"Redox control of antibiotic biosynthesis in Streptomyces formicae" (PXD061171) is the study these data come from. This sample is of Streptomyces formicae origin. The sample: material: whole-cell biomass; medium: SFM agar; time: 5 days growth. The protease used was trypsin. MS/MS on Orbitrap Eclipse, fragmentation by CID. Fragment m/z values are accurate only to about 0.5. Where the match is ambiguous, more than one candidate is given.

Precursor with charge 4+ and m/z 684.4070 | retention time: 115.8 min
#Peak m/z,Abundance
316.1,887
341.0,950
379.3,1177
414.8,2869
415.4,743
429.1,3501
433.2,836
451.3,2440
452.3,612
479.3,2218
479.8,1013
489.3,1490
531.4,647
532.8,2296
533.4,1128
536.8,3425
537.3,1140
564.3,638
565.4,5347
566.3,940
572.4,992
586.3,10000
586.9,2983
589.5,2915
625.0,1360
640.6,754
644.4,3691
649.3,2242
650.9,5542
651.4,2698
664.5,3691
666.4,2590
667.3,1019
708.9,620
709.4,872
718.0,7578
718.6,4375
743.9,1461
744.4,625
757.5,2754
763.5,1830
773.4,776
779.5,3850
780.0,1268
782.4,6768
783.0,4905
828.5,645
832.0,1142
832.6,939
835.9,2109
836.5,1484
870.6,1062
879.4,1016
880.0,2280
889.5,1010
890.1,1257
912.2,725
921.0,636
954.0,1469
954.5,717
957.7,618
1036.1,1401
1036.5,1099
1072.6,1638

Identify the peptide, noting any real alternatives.
[TMTpro]-LLIIAEDVEGEALSTLVVNK[TMTpro], 99%

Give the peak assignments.
718.0 -> y11++; 782.4 -> y12++; 650.9 -> b9++; 565.4 -> y2; 779.5 -> b12++; 644.4 -> b3; 664.5 -> y3; 536.8 -> b7++; 589.5 -> y8++; 757.5 -> b4; 451.3 -> y1; 532.8 -> y7++; 880.0 -> b14++; 835.9 -> b13++; 763.5 -> y4; 1072.6 -> b7; 489.3 -> y6++; 954.0 -> y15++; 743.9 -> b11++; 1036.1 -> b17++; 625.0 -> y9++; 832.0 -> y13++; 870.6 -> b14-H2O++; 889.5 -> y14++; 566.3 -> y2 isotope; 773.4 -> y12-H2O++; 531.4 -> b2; 828.5 -> b5; 921.0 -> b15-H2O++; 708.9 -> y11-H2O++; 957.7 -> b6; 452.3 -> y1 isotope

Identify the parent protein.
Chaperonin GroEL (groEL, A0A291QDT9), residues 247 to 266; the same sequence is also encoded elsewhere (other genes: 1).

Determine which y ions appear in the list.
y1, y2, y3, y4, y6, y7, y8, y9, y11, y12, y13, y14 and y15.